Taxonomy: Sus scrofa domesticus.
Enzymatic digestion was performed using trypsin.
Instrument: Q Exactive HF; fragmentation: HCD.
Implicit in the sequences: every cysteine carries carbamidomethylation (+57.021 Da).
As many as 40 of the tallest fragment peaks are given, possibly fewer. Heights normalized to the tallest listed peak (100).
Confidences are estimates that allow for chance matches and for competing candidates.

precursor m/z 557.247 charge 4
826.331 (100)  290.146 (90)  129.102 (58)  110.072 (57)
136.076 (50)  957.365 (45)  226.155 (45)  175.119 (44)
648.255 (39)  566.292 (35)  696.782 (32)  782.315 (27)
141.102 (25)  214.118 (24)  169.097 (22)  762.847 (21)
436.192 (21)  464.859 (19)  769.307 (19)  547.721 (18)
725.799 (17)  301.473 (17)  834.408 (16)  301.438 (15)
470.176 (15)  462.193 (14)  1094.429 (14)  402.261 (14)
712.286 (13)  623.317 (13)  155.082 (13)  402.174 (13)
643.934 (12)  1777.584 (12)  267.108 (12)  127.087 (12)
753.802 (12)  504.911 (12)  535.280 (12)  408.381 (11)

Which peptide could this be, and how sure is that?
APKPDGPGGGPGGSHMGGSYGDDR
Confidence in the match: 99%

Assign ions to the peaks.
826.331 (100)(y8)  290.146 (90)(y2)  129.102 (58)(?)  110.072 (57)(Imm-H)
136.076 (50)(Imm-Y)  957.365 (45)(y9)  226.155 (45)(int(PK))  175.119 (44)(y1)
648.255 (39)(y13^2+)  566.292 (35)(b6)  696.782 (32)(y14^2+)  782.315 (27)(y17^2+)
141.102 (25)(a2)  214.118 (24)(?)  169.097 (22)(b2)  762.847 (21)(?)
436.192 (21)(int(PGGSH))  464.859 (19)(y14^3+)  769.307 (19)(y7)  547.721 (18)(y10^2+)
725.799 (17)(?)  301.473 (17)(?)  834.408 (16)(b10)  301.438 (15)(?)
470.176 (15)(?)  462.193 (14)(y4)  1094.429 (14)(y10)  402.261 (14)(?)
712.286 (13)(y6)  623.317 (13)(?)  155.082 (13)(int(GP))  402.174 (13)(?)
643.934 (12)(y21^3+)  1777.584 (12)(?)  267.108 (12)(?)  127.087 (12)(int(GP-CO))
753.802 (12)(y16^2+)  504.911 (12)(?)  535.280 (12)(?)  408.381 (11)(?)

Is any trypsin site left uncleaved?
None were missed.

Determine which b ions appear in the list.
b2, b6 and b10.

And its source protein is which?
RNA-binding protein FUS (A0A8D1BFN1), residues 444 to 467; the same sequence is also encoded elsewhere (other genes: 5).

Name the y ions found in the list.
y1, y2, y4, y6, y7, y8, y9, y10, y13, y14, y16, y17 and y21.